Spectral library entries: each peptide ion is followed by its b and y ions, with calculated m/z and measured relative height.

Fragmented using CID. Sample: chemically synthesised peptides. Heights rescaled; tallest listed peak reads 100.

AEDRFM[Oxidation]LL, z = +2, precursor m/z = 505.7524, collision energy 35
201.09 6 b2
245.19 22 y2
316.11 2 b3
383.66 12 b6(2+)
392.22 5 y3
405.71 4 y6(2+)
440.21 100 b7(2+)
470.23 3 y7(2+)
472.22 5 b4
539.29 3 y4
619.28 7 b5
695.39 3 y5
766.32 45 b6
810.42 17 y6
879.40 27 b7

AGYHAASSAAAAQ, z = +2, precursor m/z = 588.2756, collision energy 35
218.11 14 y2
289.15 7 y3
329.65 3 b7(2+)
360.19 8 y4
373.17 2 b8(2+)
429.19 2 b4
431.22 4 y5
444.20 8 b10(2+)
479.72 42 b11(2+)
500.23 5 b5
515.24 51 b12(2+)
518.26 3 y6
524.25 8 y11(2+)
552.76 6 y12(2+)
571.26 23 b6
605.29 4 y7
658.29 4 b7
676.33 2 y8
745.33 4 b8
747.36 1 y9
816.36 8 b9
887.40 25 b10
958.44 47 b11
1029.47 100 b12
1047.49 1 y11

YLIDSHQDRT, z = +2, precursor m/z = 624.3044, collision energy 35
276.17 13 y2
277.15 37 b2
328.66 1 y5(2+)
372.18 16 y6(2+)
390.24 6 b3
391.19 13 y3
429.69 16 y7(2+)
486.72 90 b8(2+)
505.27 20 b4
519.25 33 y4
542.77 32 y9(2+)
564.78 100 b9(2+)
592.30 21 b5
656.31 26 y5
729.36 12 b6
743.34 49 y6
857.42 7 b7
858.37 79 y7
971.45 53 y8
972.44 32 b8
1084.54 2 y9
1128.54 2 b9

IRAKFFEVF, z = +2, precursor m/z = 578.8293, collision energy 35
166.09 1 y1
265.15 6 y2
270.19 5 b2
308.70 1 b5(2+)
341.23 2 b3
382.23 4 b6(2+)
446.76 13 b7(2+)
469.32 9 b4
496.29 100 b8(2+)
616.39 6 b5
763.46 9 b6
887.47 2 y7
892.50 15 b7
991.57 3 b8

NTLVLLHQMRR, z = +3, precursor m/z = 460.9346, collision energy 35
175.12 5 y1
216.10 11 b2
295.66 3 y4(2+)
329.18 5 b3
364.19 4 y5(2+)
420.73 8 y6(2+)
428.25 4 b4
477.28 27 y7(2+)
526.81 67 y8(2+)
541.33 1 b5
583.35 100 y9(2+)
590.32 4 y4
633.88 12 y10(2+)

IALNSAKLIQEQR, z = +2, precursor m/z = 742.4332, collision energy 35
298.21 5 b3
303.18 16 y2
412.26 5 b4
432.22 20 y3
457.77 8 y7(2+)
462.80 5 b9(2+)
493.29 24 y8(2+)
499.29 9 b5
526.83 5 b10(2+)
536.81 4 y9(2+)
560.28 61 y4
570.32 14 b6
591.35 3 b11(2+)
593.83 31 y10(2+)
650.37 84 y11(2+)
655.38 3 b12(2+)
673.36 78 y5
685.89 38 y12(2+)
698.42 26 b7
786.45 100 y6
811.50 36 b8
914.54 62 y7
924.59 36 b9
985.58 41 y8
1052.65 15 b10
1072.61 35 y9
1181.69 12 b11
1186.65 22 y10
1299.74 4 y11
1309.75 18 b12

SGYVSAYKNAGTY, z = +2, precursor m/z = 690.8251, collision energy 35
283.13 8 y2
308.12 30 b3
340.15 7 y3
407.19 25 b4
411.19 4 y4
494.22 12 b5
521.25 2 b10(2+)
525.23 8 y5
537.27 7 y10(2+)
549.76 4 b11(2+)
565.26 25 b6
600.29 62 b12(2+)
618.80 7 y11(2+)
647.31 1 y12(2+)
653.33 48 y6
728.33 30 b7
816.39 98 y7
856.42 8 b8
887.43 37 y8
970.46 11 b9
974.46 100 y9
1041.50 36 b10
1073.53 21 y10
1098.52 26 b11
1199.57 15 b12

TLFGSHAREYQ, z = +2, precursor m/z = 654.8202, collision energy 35
215.14 2 b2
310.14 3 y2
362.21 2 b3
402.19 2 y6(2+)
435.73 1 b8(2+)
445.71 2 y7(2+)
474.22 8 y8(2+)
500.25 10 b9(2+)
506.26 1 b5
547.75 56 y9(2+)
581.79 100 b10(2+)
595.28 8 y4
604.30 5 y10(2+)
643.32 4 b6
666.32 9 y5
714.36 4 b7
803.38 10 y6
870.46 3 b8
890.41 4 y7
947.43 15 y8
999.50 7 b9
1094.50 11 y9
1162.56 52 b10

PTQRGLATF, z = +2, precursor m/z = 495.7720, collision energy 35
166.09 19 y1
199.11 14 b2
242.14 4 b4(2+)
267.13 51 y2
270.65 3 b5(2+)
327.17 8 b3
327.19 7 b6(2+)
338.17 10 y3
362.71 21 b7(2+)
396.72 4 y7(2+)
413.23 100 b8(2+)
447.25 7 y8(2+)
451.26 11 y4
483.27 18 b4
540.29 4 b5
653.37 48 b6
664.38 11 y6
724.41 88 b7
792.44 25 y7
825.46 25 b8
893.48 8 y8

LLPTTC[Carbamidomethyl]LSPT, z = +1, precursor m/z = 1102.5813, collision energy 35
577.27 8 y5
678.31 5 y6
686.35 12 b6
799.44 30 b7
876.41 100 y8
886.47 87 b8
983.52 10 b9

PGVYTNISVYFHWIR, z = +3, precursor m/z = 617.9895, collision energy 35
254.15 18 b3
288.20 24 y2
306.17 6 y4(2+)
417.21 18 b4
461.24 18 y6(2+)
474.28 29 y3
510.77 12 y7(2+)
518.26 12 b5
554.29 53 y8(2+)
611.34 35 y4
632.30 18 b6
667.85 18 y10(2+)
689.84 12 b12(2+)
718.38 65 y11(2+)
745.39 12 b7
758.41 35 y5
799.91 100 y12(2+)
832.42 6 b8
839.42 6 b14(2+)
849.44 59 y13(2+)
877.95 94 y14(2+)
921.47 41 y6
931.49 12 b9
1020.54 18 y7
1107.57 29 y8

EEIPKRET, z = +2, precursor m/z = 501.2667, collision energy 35
249.11 4 y2
259.09 30 b2
315.68 18 y5(2+)
372.18 37 b3
405.21 7 y3
436.75 18 y7(2+)
441.74 11 b7(2+)
469.23 5 b4
533.30 3 y4
630.36 100 y5
743.44 11 y6

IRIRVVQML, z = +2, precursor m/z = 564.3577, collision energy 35
263.14 4 y2
270.19 5 b2
319.73 11 b5(2+)
369.26 4 b6(2+)
373.22 3 y6(2+)
433.29 39 b7(2+)
490.27 6 y4
498.81 16 b8(2+)
507.82 100 y8(2+)
539.38 5 b4
737.51 1 b6
745.44 2 y6
858.52 10 y7
865.57 2 b7
996.61 2 b8